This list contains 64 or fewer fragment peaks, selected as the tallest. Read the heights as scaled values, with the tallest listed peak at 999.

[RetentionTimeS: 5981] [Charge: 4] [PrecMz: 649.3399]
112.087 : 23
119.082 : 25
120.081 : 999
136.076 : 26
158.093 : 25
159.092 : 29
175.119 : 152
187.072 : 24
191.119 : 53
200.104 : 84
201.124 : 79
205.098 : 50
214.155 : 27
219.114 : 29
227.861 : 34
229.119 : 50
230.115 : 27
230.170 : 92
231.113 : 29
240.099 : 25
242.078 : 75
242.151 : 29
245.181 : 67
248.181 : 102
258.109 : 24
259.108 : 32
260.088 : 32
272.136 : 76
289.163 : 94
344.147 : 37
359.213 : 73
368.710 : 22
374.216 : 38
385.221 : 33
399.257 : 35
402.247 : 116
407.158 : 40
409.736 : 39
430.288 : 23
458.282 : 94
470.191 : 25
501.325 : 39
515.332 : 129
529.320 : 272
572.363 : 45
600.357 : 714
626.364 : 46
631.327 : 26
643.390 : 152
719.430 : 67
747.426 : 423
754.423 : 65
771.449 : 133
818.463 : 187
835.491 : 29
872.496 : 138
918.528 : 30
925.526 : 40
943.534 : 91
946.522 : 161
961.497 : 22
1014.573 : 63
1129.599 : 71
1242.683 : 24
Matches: {"[TMT6plex]-EVAAFAQFGSDLDAATQQLLNR": 0.99}
Modified residues: a TMT 6/10/11-plex tag on the N-terminus
Formula: C111[13C]4H181N30[15N]O37
Mass error: -1.3 ppm
Intensity explained: 90%
Cleavages seen: 18 of 21
Marked peaks: 175.119 (y1) | 289.163 (y2) | 402.247 (y3) | 515.332 (y4) | 643.390 (y5) | 771.449 (y6) | 872.496 (y7) | 943.534 (y8) | 1014.573 (y9) | 1129.599 (y10) | 1242.683 (y11) | 359.213 (b1) | 458.282 (b2) | 529.320 (b3) | 600.357 (b4) | 747.426 (b5) | 818.463 (b6) | 946.522 (b7) | 158.093 (y1-NH3) | 272.136 (y2-NH3) | 385.221 (y3-NH3) | 626.364 (y5-NH3) | 754.423 (y6-NH3) | 925.526 (y8-H2O) | 430.288 (a2) | 501.325 (a3) | 572.363 (a4) | 719.430 (a5) | 918.528 (a7) | 187.072 (int(DA)) | 191.119 (int(AF-CO)) | 200.104 (int(AQ)) | 201.124 (int(DL-CO)) | 205.098 (int(FG)) | 214.155 (int(QL-CO)) | 219.114 (int(AF)) | 229.119 (int(DL)) | 230.115 (int(TQ)) | 242.078 (int(GSD-H2O)) | 242.151 (int(QL)) | 258.109 (int(DAA)) | 260.088 (int(GSD)) | 344.147 (int(DLD)) | 407.158 (int(FGSD)) | 112.087 (imm(R-NH3)) | 120.081 (imm(F)) | 230.170 (whole tag)

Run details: The sample originates from Drosophila melanogaster. Sample details: extract: iPOND streptavidin pull-down of EdU-labelled nascent chromatin; multiplexed conditions: EdU pulse and thymidine chase replicates. Proteolysis: trypsin. Peptides were fragmented with HCD.